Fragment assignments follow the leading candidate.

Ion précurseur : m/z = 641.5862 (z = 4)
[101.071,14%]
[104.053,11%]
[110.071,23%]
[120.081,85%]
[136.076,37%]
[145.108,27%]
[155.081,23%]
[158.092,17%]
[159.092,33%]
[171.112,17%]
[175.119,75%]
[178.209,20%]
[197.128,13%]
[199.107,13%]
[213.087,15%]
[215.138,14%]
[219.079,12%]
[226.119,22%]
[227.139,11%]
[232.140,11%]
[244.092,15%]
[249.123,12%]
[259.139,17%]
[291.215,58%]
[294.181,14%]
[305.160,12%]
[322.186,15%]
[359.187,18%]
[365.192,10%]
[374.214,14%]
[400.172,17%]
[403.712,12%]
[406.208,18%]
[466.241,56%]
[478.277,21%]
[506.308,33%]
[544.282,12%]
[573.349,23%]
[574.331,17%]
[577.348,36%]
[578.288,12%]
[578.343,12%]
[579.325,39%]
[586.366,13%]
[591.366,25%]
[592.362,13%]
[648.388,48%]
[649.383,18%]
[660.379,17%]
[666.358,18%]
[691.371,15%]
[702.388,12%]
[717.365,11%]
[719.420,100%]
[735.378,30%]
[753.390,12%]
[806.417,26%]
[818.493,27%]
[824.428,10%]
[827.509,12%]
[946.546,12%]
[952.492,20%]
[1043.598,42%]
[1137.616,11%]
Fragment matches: 175.119 -> y(1) | 322.186 -> y(2) | 506.308 -> y(4) | 577.348 -> y(5) | 648.388 -> y(6) | 719.420 -> y(7) | 818.493 -> y(8) | 946.546 -> y(10) | 1043.598 -> y(11) | 466.241 -> b(3) | 579.325 -> b(4) | 666.358 -> b(5) | 753.390 -> b(6) | 824.428 -> b(7) | 952.492 -> b(8) | 158.092 -> y(1)-NH3 | 305.160 -> y(2)-NH3 | 702.388 -> y(7)-NH3 | 735.378 -> b(6)-H2O | 155.081 -> int(PG) | 171.112 -> int(AV) | 213.087 -> int(PD) | 226.119 -> int(QP) | 244.092 -> int(DQ) | 101.071 -> immonium Q | 120.081 -> immonium F | 136.076 -> immonium Y | 145.108 -> whole tag
Call: (itraq4)-ASYISSAQLDQPDPGAVAAAAIFR, 99%
Precursor mass error: -1.7 ppm
Matched intensity: 59%
Cleavages seen: 15 of 23
Protein: Triokinase/FMN cyclase (Tkfc, Q8VC30)
Position in protein: 544-567
Protein's organism: Mus musculus
Neutral mass: 2562.316 Da

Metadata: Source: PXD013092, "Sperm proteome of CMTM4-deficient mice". The origin of the sample is Mus musculus. Sample details: material: sperm; itraq mix: Cmtm4 knockout and wild type. The proteins underwent trypsin digestion. The mass spectrometer was Q Exactive.